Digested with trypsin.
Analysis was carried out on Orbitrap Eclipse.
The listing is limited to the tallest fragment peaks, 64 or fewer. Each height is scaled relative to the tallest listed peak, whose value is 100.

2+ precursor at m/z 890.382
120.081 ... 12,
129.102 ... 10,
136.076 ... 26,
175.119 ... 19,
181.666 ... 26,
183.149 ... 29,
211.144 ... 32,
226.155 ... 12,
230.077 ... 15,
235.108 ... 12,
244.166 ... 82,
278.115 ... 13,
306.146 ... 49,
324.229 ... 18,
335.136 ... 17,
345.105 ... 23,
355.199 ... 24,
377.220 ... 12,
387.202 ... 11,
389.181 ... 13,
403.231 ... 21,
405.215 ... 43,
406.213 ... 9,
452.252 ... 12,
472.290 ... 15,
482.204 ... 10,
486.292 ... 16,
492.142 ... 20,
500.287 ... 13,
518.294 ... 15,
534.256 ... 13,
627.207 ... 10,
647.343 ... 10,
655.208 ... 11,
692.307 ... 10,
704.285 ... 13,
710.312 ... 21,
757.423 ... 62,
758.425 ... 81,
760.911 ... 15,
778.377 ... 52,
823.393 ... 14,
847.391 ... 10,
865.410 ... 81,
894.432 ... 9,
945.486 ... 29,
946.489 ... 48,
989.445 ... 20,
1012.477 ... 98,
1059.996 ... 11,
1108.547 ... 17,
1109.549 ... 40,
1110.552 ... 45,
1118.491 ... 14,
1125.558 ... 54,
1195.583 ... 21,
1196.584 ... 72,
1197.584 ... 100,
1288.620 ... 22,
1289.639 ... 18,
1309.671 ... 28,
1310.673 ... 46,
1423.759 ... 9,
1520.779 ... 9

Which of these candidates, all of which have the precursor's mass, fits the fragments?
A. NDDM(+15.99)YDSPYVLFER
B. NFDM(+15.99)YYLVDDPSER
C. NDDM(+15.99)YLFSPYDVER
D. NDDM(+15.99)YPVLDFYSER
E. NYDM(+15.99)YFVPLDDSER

C fits best. b and y ions matched: 7 for A, 1 for B, 11 for C, 7 for D and 2 for E.

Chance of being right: 0.99
Ion assignments: 1012.477 (y8) | 865.410 (y7) | 1125.558 (y9) | 778.377 (y6) | 136.076 (immonium Y) | 345.105 (b3) | 1288.620 (y10) | 403.231 (y3) | 492.142 (b4) | 175.119 (y1) | 1108.547 (y9-NH3) | 230.077 (b2) | 120.081 (immonium F) | 655.208 (b5) | 847.391 (y7-H2O) | 627.207 (a5)
Probable second peptide in the scan: TGTPLLSYGMPTSPTVR/2 at m/z 889.46, with 472.290 (y4) | 757.423 (y7) | 945.486 (y9) | 1195.583 (y11)